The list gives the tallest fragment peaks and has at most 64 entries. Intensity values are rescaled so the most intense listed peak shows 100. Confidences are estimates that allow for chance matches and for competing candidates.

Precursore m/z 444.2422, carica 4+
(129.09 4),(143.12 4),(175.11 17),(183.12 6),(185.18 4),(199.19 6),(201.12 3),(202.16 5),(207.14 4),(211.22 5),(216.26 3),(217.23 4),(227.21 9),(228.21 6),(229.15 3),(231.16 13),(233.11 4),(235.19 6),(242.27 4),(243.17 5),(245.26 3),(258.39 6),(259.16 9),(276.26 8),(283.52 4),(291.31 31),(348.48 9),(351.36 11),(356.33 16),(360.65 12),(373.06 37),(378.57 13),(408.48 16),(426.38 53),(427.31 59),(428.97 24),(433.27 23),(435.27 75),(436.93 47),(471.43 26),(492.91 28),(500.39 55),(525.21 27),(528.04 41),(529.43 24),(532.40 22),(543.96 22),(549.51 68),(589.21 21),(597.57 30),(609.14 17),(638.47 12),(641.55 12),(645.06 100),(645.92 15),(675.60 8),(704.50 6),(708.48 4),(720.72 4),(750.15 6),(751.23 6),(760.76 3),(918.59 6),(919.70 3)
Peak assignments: {"y4 2+": 291.31, "y8 2+": 471.43, "y9 2+": 528.04, "y11 2+": 645.06, "y13 2+": 750.15, "y13 3+": 500.39, "y14 3+": 549.51, "b2": 276.26, "b3": 373.06, "b11 2+": 597.57, "y1-H2O": 129.09, "y3-NH3": 433.27, "b2-NH3": 259.16, "b3-NH3": 356.33, "b7-H2O 2+": 408.48, "b6 2+ or b10 3+": 360.65}
Sequence: KFPIPHISTGDMFRK
Probability: 99%
Precursor mass error: +0.1 ppm
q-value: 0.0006
Species: Staphylococcus aureus
Observed mass: 1772.940 Da
Order taken from the database: P5-H6, S8-D11, M12-K15

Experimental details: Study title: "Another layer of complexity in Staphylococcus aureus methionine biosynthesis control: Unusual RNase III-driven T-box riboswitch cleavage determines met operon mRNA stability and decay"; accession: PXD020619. The sample derives from Staphylococcus aureus subsp. aureus str. Newman. Recorded for this sample: strain: Newman; material: cells; medium: chemically defined medium without methionine; treatment: methionine addition after methionine deprivation; dose: 10 mM methionine. The sample was digested using trypsin. MS2 resolution: low (0.5 m/z tolerance).